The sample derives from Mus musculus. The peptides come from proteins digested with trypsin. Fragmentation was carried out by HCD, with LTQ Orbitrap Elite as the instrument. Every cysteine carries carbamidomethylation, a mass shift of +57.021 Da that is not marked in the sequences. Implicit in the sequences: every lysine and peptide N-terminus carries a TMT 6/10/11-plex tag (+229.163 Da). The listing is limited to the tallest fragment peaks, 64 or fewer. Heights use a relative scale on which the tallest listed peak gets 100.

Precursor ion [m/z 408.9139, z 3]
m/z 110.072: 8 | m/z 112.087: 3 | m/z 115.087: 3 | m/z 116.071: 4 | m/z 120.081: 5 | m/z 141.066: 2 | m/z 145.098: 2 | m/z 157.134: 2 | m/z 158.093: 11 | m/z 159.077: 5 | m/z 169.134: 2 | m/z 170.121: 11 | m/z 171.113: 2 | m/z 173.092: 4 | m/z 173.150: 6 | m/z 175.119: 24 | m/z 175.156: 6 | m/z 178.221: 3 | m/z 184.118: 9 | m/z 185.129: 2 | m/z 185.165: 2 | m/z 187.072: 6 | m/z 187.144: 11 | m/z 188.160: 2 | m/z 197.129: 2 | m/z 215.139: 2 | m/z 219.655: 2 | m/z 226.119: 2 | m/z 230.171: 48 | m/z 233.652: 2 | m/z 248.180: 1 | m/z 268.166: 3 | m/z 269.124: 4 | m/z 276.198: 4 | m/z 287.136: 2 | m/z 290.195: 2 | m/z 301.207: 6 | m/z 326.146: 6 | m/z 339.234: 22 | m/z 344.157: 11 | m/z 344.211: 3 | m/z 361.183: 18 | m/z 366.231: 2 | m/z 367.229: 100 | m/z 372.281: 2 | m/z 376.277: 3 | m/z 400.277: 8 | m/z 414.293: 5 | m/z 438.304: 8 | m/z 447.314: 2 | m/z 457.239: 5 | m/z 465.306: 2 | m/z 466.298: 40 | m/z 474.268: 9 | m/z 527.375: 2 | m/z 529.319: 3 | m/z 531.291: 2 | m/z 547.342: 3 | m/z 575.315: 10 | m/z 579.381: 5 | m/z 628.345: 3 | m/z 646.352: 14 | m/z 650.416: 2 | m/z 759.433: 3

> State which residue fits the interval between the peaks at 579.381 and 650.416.
Measured gap 71.035 versus residue mass 71.037: a match to alanine (A).

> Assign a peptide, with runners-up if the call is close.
{"HVLATLGER": 0.99}

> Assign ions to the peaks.
110.072 (immonium H), 112.087 (immonium R-NH3), 145.098 (AT-CO internal), 157.134 (LA-CO internal), 158.093 (y1-NH3), 159.077 (GE-CO internal), 171.113 (LG internal), 173.092 (AT internal), 175.119 (y1), 184.118 (b1++), 185.129 (LA internal), 187.072 (GE internal), 187.144 (TL-CO internal), 197.129 (TL-H2O internal), 215.139 (TL internal), 230.171 (tag ion), 233.652 (b2++), 287.136 (y2-NH3), 290.195 (b3++), 339.234 (a1), 344.157 (y3-NH3), 361.183 (y3), 367.229 (b1), 438.304 (a2), 457.239 (y4-NH3), 466.298 (b2), 474.268 (y4), 575.315 (y5), 579.381 (b3), 628.345 (y6-H2O), 646.352 (y6), 650.416 (b4), 759.433 (y7)

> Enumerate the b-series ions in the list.
b1, b2, b3 and b4.

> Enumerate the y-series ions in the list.
y1, y3, y4, y5, y6 and y7.

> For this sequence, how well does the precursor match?
Compared with the calculated m/z (408.9136), the error amounts to +0.8 ppm.